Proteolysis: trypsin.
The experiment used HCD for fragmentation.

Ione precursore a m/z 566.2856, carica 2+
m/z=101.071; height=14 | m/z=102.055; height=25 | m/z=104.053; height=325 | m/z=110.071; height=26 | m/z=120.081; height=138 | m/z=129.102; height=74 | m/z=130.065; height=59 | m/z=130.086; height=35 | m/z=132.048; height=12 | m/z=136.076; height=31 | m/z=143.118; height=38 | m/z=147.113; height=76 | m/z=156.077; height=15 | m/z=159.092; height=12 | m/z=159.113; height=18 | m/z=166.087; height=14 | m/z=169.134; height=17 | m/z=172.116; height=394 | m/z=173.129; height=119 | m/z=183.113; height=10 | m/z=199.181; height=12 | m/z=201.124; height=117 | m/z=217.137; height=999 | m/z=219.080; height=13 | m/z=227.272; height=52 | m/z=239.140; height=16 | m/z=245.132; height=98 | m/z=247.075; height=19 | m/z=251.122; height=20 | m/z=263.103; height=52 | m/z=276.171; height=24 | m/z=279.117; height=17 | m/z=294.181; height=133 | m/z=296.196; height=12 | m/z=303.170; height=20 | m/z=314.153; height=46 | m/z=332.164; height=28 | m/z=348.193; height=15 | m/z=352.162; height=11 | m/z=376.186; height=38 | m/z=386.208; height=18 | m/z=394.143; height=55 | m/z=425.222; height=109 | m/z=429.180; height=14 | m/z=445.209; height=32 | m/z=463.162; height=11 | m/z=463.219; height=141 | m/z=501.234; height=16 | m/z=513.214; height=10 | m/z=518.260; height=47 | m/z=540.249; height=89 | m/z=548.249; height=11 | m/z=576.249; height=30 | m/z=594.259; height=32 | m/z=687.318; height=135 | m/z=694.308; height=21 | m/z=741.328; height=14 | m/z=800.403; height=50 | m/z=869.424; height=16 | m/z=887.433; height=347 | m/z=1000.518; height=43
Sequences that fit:
  MISLFDMFK	65%
  MISIFDMFK	35%
Mass alone cannot separate the I and L versions.
Fragment annotation, assuming the first: 217.137: a2+, 887.433: y7+, 104.053: Imm-M, 463.219: int. SLFD, 120.081: Imm-F, 687.318: y5+, 294.181: y2+, 173.129: int. IS-CO, 201.124: int. IS, 425.222: y3+, 245.132: b2+, 540.249: y4+, 147.113: y1+, 129.102: y1-H2O+, 394.143: int. FDM, 263.103: int. FD, 800.403: y6+, 314.153: b3-H2O+, 1000.518: y8+, 376.186: int. LFD, 130.086: y1-NH3+, 332.164: b3+, 276.171: y2-H2O+, 251.122: int. MF-CO, 247.075: int. DM, 279.117: int. MF, 869.424: y7-H2O+, 348.193: int. SLF, 219.080: int. DM-CO, 183.113: int. IS-H2O